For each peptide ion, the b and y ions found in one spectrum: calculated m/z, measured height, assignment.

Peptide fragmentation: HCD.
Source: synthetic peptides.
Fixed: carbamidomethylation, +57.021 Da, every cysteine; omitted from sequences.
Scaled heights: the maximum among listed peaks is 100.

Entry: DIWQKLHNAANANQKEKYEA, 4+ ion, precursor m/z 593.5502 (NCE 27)
[219.098, 3.4] <y2+>
[229.118, 13.8] <b2+>
[461.251, 10.3] <b7++>
[510.256, 3.4] <y4+>
[518.272, 6.9] <b8++>
[567.617, 6.9] <y15+++>
[597.791, 3.4] <y10++>
[610.315, 10.3] <y16+++>
[633.310, 6.9] <y11++>
[639.298, 6.9] <y5+>
[646.331, 3.4] <b11++>
[653.001, 13.8] <y17+++>
[668.828, 6.9] <y12++>
[681.849, 3.4] <b12++>
[715.027, 100.0] <y18+++>
[718.368, 3.4] <b18+++>
[725.850, 10.3] <y13++>
[767.393, 6.9] <y6+>
[794.379, 6.9] <y14++>
[914.969, 3.4] <y16++>

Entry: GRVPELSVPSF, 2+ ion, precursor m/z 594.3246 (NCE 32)
[166.086, 13.0] <y1+>
[214.130, 2.0] <b2+>
[253.118, 27.0] <y2+>
[313.198, 3.0] <b3+>
[350.171, 99.0] <y3+>
[370.208, 2.0] <b7++>
[449.239, 3.0] <y4+>
[539.294, 9.0] <b5+>
[652.378, 6.0] <b6+>
[739.410, 38.0] <b7+>
[838.478, 100.0] <b8+>
[1022.563, 4.0] <b10+>

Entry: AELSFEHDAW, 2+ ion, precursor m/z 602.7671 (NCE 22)
[201.087, 100.0] <b2+>
[205.097, 55.0] <y1+>
[276.134, 5.0] <y2+>
[314.171, 27.0] <b3+>
[401.203, 14.0] <b4+>
[502.727, 47.0] <y8++>
[528.220, 10.0] <y4+>
[548.271, 2.0] <b5+>
[567.249, 6.0] <y9++>
[657.263, 16.0] <y5+>
[804.331, 33.0] <y6+>
[814.373, 3.0] <b7+>
[891.363, 95.0] <y7+>
[929.400, 9.0] <b8+>
[1000.437, 75.0] <b9+>
[1004.447, 94.0] <y8+>

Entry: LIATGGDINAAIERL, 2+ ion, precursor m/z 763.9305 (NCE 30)
[132.102, 5.0] <y1+>
[227.175, 3.0] <b2+>
[288.203, 10.0] <y2+>
[298.213, 20.0] <b3+>
[399.260, 16.0] <b4+>
[417.246, 16.0] <y3+>
[513.303, 2.0] <b6+>
[530.330, 16.0] <y4+>
[536.293, 3.0] <y10++>
[601.367, 18.0] <y5+>
[615.328, 14.0] <y12++>
[628.330, 6.0] <b7+>
[672.404, 20.0] <y6+>
[741.414, 4.0] <b8+>
[786.447, 41.0] <y7+>
[899.531, 28.0] <y8+>
[926.494, 2.0] <b10+>
[997.531, 3.0] <b11+>
[1014.558, 12.0] <y9+>
[1071.579, 26.0] <y10+>
[1128.601, 76.0] <y11+>
[1229.648, 100.0] <y12+>

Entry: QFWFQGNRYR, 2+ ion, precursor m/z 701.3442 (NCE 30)
[175.119, 100.0] <y1+>
[276.134, 70.6] <b2+>
[338.182, 23.5] <y2+>
[462.214, 58.8] <b3+>
[563.781, 29.4] <y8++>
[637.315, 29.4] <y9++>
[940.475, 17.7] <y7+>
[1126.554, 29.4] <y8+>

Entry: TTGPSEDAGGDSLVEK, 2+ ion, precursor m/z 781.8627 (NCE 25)
[147.113, 4.0] <y1+>
[203.103, 6.0] <b2+>
[260.124, 1.0] <b3+>
[276.155, 10.0] <y2+>
[375.224, 6.0] <y3+>
[444.209, 1.0] <b5+>
[488.308, 1.0] <y4+>
[573.251, 4.0] <b6+>
[575.340, 5.0] <y5+>
[652.304, 39.0] <y13++>
[680.815, 100.0] <y14++>
[688.278, 4.0] <b7+>
[690.367, 1.0] <y6+>
[731.339, 10.0] <y15++>
[747.388, 5.0] <y7+>
[759.316, 3.0] <b8+>
[804.410, 21.0] <y8+>
[875.447, 14.0] <y9+>
[988.385, 2.0] <b11+>
[990.474, 21.0] <y10+>
[1119.516, 6.0] <y11+>
[1188.501, 2.0] <b13+>
[1206.548, 6.0] <y12+>
[1287.570, 2.0] <b14+>
[1303.601, 5.0] <y13+>
[1360.623, 10.0] <y14+>
[1416.613, 1.0] <b15+>

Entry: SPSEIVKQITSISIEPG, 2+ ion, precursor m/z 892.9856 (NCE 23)
[173.092, 100.0] <y2+>
[302.135, 14.3] <y3+>
[502.251, 7.1] <y5+>
[514.251, 7.1] <b5+>
[585.822, 3.6] <b11++>
[613.319, 10.7] <b6+>
[685.880, 14.3] <b13++>
[741.414, 7.1] <b7+>
[742.422, 10.7] <b14++>
[806.943, 28.6] <b15++>
[855.470, 7.1] <b16++>
[982.557, 14.3] <b9+>
[1083.604, 10.7] <b10+>
[1170.636, 7.1] <b11+>
[1283.721, 17.9] <b12+>
[1370.753, 7.1] <b13+>
[1483.837, 7.1] <b14+>
[1612.879, 21.4] <b15+>

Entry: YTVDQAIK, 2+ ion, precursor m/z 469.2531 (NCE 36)
[147.113, 52.4] <y1+>
[260.197, 52.4] <y2+>
[265.118, 33.3] <b2+>
[331.234, 52.4] <y3+>
[459.293, 47.6] <y4+>
[479.214, 4.8] <b4+>
[574.320, 90.5] <y5+>
[673.388, 100.0] <y6+>
[774.436, 73.8] <y7+>

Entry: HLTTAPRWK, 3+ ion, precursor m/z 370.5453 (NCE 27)
[147.113, 6.0] <y1+>
[251.150, 51.0] <b2+>
[293.677, 30.0] <y4++>
[329.195, 7.0] <y5++>
[333.192, 4.0] <y2+>
[352.198, 13.0] <b3+>
[379.719, 8.0] <y6++>
[389.222, 12.0] <b7++>
[430.243, 17.0] <y7++>
[453.246, 30.0] <b4+>
[482.262, 8.0] <b8++>
[486.785, 9.0] <y8++>
[489.293, 7.0] <y3+>
[524.283, 6.0] <b5+>
[586.346, 100.0] <y4+>
[657.383, 25.0] <y5+>
[758.431, 18.0] <y6+>
[859.478, 6.0] <y7+>

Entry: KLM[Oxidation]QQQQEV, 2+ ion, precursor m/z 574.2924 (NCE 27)
[118.086, 25.0] <y1+>
[242.186, 12.0] <b2+>
[247.129, 27.0] <y2+>
[323.173, 8.0] <b5++>
[375.187, 19.0] <y3+>
[387.202, 51.0] <b6++>
[389.222, 59.0] <b3+>
[451.232, 59.0] <b7++>
[503.246, 10.0] <y4+>
[515.753, 85.0] <b8++>
[517.280, 26.0] <b4+>
[631.305, 5.0] <y5+>
[645.339, 53.0] <b5+>
[759.363, 6.0] <y6+>
[773.397, 95.0] <b6+>
[901.456, 100.0] <b7+>
[906.399, 4.0] <y7+>
[1030.499, 36.0] <b8+>

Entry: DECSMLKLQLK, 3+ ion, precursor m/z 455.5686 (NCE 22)
[147.113, 2.0] <y1+>
[245.077, 15.0] <b2+>
[260.197, 1.0] <y2+>
[315.221, 2.0] <y5++>
[371.763, 3.0] <y6++>
[388.255, 1.0] <y3+>
[405.107, 2.0] <b3+>
[437.283, 4.0] <y7++>
[480.799, 20.0] <y8++>
[501.340, 3.0] <y4+>
[560.815, 100.0] <y9++>
[625.336, 6.0] <y10++>
[629.434, 2.0] <y5+>
[742.519, 2.0] <y6+>

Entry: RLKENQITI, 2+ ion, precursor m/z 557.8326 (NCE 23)
[132.102, 3.0] <y1+>
[233.150, 41.0] <y2+>
[270.192, 6.0] <b2+>
[321.190, 2.0] <b5++>
[346.234, 4.0] <y3+>
[385.219, 7.0] <b6++>
[398.287, 5.0] <b3+>
[441.761, 100.0] <b7++>
[474.292, 1.0] <y4+>
[492.285, 86.0] <b8++>
[527.330, 6.0] <b4+>
[588.335, 1.0] <y5+>
[641.373, 3.0] <b5+>
[769.432, 9.0] <b6+>
[882.516, 31.0] <b7+>
[983.563, 1.0] <b8+>